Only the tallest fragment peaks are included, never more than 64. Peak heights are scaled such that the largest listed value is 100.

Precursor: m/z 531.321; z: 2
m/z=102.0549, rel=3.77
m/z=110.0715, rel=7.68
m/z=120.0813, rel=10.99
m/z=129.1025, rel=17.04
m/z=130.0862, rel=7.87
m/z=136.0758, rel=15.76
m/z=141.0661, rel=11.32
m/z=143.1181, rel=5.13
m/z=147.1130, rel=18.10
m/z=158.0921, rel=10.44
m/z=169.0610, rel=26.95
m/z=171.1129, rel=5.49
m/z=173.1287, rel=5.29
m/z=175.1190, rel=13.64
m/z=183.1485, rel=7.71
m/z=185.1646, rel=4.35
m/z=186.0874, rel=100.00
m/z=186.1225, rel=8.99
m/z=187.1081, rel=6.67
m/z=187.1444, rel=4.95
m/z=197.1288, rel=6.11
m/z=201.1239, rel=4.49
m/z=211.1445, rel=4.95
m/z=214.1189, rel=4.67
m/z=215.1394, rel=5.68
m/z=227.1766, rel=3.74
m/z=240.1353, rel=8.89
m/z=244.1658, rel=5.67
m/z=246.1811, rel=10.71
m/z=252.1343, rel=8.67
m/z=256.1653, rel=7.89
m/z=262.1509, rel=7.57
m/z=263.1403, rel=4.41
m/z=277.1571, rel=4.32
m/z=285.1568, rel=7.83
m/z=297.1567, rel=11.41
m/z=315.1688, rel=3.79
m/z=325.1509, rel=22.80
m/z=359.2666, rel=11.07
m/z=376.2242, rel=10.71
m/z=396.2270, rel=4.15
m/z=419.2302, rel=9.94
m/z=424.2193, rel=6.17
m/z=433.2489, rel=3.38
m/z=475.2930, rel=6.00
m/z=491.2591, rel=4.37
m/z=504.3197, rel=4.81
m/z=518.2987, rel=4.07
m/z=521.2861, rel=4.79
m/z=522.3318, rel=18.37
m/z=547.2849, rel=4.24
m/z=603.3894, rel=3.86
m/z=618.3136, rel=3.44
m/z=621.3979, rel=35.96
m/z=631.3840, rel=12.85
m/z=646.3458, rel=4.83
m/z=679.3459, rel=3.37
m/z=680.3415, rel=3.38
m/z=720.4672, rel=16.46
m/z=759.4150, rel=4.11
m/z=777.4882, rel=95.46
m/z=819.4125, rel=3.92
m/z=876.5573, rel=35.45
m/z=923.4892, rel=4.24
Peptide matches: {"ANVGVVYLVK": 0.99}
Intensity explained: 70% | Bond coverage: 8 of 9 | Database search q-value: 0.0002 | Taxon: Vibrio cholerae | Neutral mass: 1060.627 Da | Residues the ladder does not order: A1-N2
Peak annotations:
186.0874,b2
777.4882,y7
621.3979,y5
876.5573,y8
169.0610,b2-NH3
325.1509,b4-NH3
522.3318,y4
147.1130,y1
129.1025,y1-H2O
720.4672,y6
136.0758,imm Y
359.2666,y3
246.1811,y2
376.2242,VYL internal
158.0921,a2
419.2302,GVVY internal
186.1225,NV-CO internal
256.1653,VGV internal
130.0862,y1-NH3
285.1568,b3
424.2193,b5-NH3
475.2930,VVYL internal
504.3197,y4-H2O
214.1189,NV internal
263.1403,VY internal
277.1571,YL internal

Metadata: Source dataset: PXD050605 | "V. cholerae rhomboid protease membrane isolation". In terms of species, the sample is from Vibrio cholerae O1 biovar El Tor str. N16961. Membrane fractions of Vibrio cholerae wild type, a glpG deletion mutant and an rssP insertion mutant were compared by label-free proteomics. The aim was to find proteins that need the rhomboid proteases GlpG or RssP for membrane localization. The sample: strain: N16961; material: membrane fraction; fraction: gel band 10. Enzyme: trypsin. The mass spectrometer was Orbitrap Fusion Lumos.